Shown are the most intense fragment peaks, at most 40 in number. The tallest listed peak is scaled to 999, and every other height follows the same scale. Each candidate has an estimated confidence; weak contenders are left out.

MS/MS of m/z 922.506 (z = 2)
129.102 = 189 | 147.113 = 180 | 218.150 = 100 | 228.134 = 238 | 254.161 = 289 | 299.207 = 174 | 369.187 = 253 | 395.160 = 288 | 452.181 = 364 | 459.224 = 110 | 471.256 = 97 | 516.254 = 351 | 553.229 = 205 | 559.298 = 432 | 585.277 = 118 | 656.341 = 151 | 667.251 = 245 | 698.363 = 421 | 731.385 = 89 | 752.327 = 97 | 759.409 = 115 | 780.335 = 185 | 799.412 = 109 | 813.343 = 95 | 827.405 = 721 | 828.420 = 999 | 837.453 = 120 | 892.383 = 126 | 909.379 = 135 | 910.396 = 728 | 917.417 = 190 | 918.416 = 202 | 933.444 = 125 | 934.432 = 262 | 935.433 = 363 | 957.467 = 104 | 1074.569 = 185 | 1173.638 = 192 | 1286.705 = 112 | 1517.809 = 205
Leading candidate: GLGVGSSLVEEDKLELAK - near certain
Mods: none; Chemical formula: C80H138N20O29; Calculated mass: 1842.9939 Da; Protein: Phosphoglycerate kinase (Esi_0151_0005, D8LFP9); Position in protein: 278-295; Organism: Ectocarpus siliculosus; Neutral mass: 1842.997 Da; Residues whose order the peaks leave open: G1-L2, G5-S6, S7-L8, E10-L16
Peak annotations: 147.113: y1 +K | 218.150: y2 +A | 1074.569: y9 | 1173.638: y10 +V | 1517.809: y14 | 759.409: y14²⁺ | 837.453: y16²⁺ +GV | 228.134: b3 +GLG | 471.256: b6 +VGS | 129.102: y1-H2O

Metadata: The sample was taken from Ectocarpus siliculosus. Sample conditions: strain: Ec32; material: histones from isolated nuclei; extract: acid-extracted histones, SDS-PAGE gel band, protease digest. Peptides were generated by digestion with trypsin. Spectra from Q Exactive HF-X, fragmentation method HCD.